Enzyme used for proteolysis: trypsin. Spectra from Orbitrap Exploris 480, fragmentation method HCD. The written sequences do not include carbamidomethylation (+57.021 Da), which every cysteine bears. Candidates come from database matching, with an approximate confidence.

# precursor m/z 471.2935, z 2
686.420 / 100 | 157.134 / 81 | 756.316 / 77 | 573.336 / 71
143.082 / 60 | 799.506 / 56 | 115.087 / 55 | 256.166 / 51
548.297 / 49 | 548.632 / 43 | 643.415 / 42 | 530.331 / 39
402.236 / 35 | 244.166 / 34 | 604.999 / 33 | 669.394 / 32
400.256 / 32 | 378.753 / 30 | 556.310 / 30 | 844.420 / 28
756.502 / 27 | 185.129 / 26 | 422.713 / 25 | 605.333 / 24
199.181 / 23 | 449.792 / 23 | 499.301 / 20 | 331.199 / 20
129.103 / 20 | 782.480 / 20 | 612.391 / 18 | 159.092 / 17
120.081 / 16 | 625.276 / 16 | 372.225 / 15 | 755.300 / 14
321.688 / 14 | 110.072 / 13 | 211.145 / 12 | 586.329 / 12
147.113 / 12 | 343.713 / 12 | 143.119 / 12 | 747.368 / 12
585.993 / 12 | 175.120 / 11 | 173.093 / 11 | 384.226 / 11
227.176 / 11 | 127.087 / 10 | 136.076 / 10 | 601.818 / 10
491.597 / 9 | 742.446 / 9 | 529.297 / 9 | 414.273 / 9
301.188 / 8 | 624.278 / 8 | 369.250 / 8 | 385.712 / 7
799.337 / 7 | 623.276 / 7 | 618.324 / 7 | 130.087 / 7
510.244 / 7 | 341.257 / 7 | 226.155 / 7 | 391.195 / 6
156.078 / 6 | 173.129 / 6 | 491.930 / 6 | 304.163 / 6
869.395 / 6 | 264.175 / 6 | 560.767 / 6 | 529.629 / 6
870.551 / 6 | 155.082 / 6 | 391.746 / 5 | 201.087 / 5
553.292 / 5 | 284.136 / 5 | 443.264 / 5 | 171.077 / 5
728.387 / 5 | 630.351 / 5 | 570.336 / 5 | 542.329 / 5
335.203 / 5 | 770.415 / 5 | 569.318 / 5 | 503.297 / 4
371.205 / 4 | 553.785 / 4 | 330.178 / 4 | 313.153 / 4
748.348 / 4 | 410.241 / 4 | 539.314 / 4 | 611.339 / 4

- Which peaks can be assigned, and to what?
  147.113 = y1+ +K, 244.166 = y2+ +P, 331.199 = y3+ +S, 402.236 = y4+ +A, 573.336 = y5+ +K(+43.01), 686.420 = y6+ +L, 343.713 = y6++, 799.506 = y7+ +L, 400.256 = y7++, 143.082 = b2+ +AA, 256.166 = b3+ +L, 369.250 = b4+ +L, 129.103 = y1-H2O+, 130.087 = y1-NH3+, 226.155 = y2-H2O+, 384.226 = y4-H2O+, 556.310 = y5-NH3+, 669.394 = y6-NH3+, 335.203 = y6-NH3++, 782.480 = y7-NH3+, 391.746 = y7-NH3++, 115.087 = a2+, 341.257 = a4+, 330.178 = int(K(+43.01)AS), 443.264 = int(LK(+43.01)AS)

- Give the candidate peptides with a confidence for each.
  AALLK(+43.01)ASPK [probable, 90%]

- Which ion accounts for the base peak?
  The identity of the m/z 686.420 peak is y6+: the last 6 residues (LKASPK), charge 1+.